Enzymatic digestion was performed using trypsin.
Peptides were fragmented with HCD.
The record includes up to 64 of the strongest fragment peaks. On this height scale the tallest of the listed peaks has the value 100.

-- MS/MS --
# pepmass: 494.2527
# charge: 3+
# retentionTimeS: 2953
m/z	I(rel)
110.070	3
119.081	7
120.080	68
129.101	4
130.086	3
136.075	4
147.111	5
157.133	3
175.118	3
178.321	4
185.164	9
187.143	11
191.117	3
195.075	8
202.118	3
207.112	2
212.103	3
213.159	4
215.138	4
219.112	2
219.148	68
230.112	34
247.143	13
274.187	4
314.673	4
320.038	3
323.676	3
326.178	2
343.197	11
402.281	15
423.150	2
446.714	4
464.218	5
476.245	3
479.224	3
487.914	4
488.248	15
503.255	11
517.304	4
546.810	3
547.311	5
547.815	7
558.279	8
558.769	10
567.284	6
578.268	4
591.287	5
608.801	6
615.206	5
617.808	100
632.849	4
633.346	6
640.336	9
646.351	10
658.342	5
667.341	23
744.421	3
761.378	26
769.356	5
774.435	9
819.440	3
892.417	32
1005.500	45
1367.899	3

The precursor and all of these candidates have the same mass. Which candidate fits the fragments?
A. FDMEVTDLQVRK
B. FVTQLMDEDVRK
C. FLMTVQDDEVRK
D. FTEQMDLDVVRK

Option: B; peptide: FVTQLMDEDVRK.

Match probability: 99%
Peak labels:
- imm(F), 120.080
- y1-H2O, 129.101
- y1-NH3, 130.086
- y1, 147.111
- internal-TQ-CO, 202.118
- internal-TQ-H2O, 212.103
- a2, 219.148
- internal-TQ, 230.112
- b2, 247.143
- y5-H2O 2+, 314.673
- y5 2+, 323.676
- internal-TQL, 343.197
- y3, 402.281
- y7 2+, 446.714
- b4, 476.245
- p-H2O 3+, 488.248
- y8 2+, 503.255
- y4, 517.304
- y9-H2O 2+, 558.279
- y9-NH3 2+, 558.769
- y9 2+, 567.284
- y10-H2O 2+, 608.801
- y10 2+, 617.808
- y5, 646.351
- y11-H2O 2+, 658.342
- y11 2+, 667.341
- y6, 761.378
- y7, 892.417
- y8, 1005.500